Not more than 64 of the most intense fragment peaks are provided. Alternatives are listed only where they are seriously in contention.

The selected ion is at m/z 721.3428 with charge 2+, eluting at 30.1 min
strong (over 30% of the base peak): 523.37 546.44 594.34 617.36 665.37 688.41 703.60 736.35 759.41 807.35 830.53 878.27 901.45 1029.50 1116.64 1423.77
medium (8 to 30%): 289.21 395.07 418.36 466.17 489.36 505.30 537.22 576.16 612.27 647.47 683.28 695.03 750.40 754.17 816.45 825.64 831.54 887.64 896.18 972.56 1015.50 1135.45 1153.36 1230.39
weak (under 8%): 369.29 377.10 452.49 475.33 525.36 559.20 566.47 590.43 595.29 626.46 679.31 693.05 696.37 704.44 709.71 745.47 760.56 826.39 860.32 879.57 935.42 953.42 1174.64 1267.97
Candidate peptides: {"GPGGGSGAAAAAAGAEGGR": "99%"}
Elemental formula: C56H92N22O23
Precursor mass error: +0.3 ppm
Matched intensity: 71%
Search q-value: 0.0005
Source protein: Major ampullate spidroin 3B variant 1 (MaSp3B1, A0A8X6QY90)
Location: 197-215
Order not fixed by the main ion series: P2-G3, G17-R19
Assigned peaks: 289.21 [y3]; 395.07 [b6-H2O]; 418.36 [y4]; 489.36 [y5]; 523.37 [b8-H2O]; 546.44 [y6]; 594.34 [b9-H2O]; 595.29 [b9-H2O+i]; 612.27 [b9]; 617.36 [y7]; 665.37 [b10-H2O]; 683.28 [b10]; 688.41 [y8]; 693.05 [y18^2]; 736.35 [b11-H2O]; 754.17 [b11]; 759.41 [y9]; 760.56 [y9+i]; 807.35 [b12-H2O]; 825.64 [b12]; 830.53 [y10]; 831.54 [y10+i]; 901.45 [y11]; 935.42 [b14-H2O]; 953.42 [b14]; 972.56 [y12]; 1029.50 [y13]; 1116.64 [y14]; 1135.45 [b16-H2O]; 1153.36 [b16]; 1230.39 [y16]

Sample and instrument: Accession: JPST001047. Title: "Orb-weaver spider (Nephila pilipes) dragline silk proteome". This sample is of Nephila pilipes origin. Recorded for this sample: material: dragline silk. Digestion: trypsin. The measurements were made on LTQ Orbitrap. Fragments were measured at unit resolution, so match them within 0.5 m/z.